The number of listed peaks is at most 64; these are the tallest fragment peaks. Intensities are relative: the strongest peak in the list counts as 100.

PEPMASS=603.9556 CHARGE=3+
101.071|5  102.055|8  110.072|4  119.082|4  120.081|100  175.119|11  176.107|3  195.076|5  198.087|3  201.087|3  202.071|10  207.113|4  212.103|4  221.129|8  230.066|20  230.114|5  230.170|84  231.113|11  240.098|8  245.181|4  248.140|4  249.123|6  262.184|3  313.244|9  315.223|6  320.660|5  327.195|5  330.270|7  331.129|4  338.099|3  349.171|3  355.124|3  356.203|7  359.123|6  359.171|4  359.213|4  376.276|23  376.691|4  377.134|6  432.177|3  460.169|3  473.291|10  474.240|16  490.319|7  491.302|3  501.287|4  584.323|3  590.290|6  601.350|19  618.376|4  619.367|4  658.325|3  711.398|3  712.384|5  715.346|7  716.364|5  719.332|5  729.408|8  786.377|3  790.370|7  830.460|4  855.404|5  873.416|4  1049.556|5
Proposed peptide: (+229.16)-EDPSGASFAENTAER
Match confidence: 90%
Modifications: a TMT 6/10/11-plex tag on the N-terminus
Formula: C72[13C]4H117N20[15N]O30
Precursor mass error: +3.9 ppm
Matched intensity: 48%
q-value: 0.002
Order not fixed by the main ion series: P3-S4, N11-E14
Fragment matches:
175.12,y1
590.29,y5
719.33,y6
790.37,y7
359.21,b1
474.24,b2
658.33,b4
715.35,b5
786.38,b6
873.42,b7
230.11,y4-NH3++
855.40,b7-H2O
102.06,immonium E
120.08,immonium F
230.17,whole tag

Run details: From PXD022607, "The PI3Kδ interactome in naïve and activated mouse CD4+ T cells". Sample species: Mus musculus. Cleaved with trypsin. Fragmentation: HCD; instrument: Q Exactive Plus.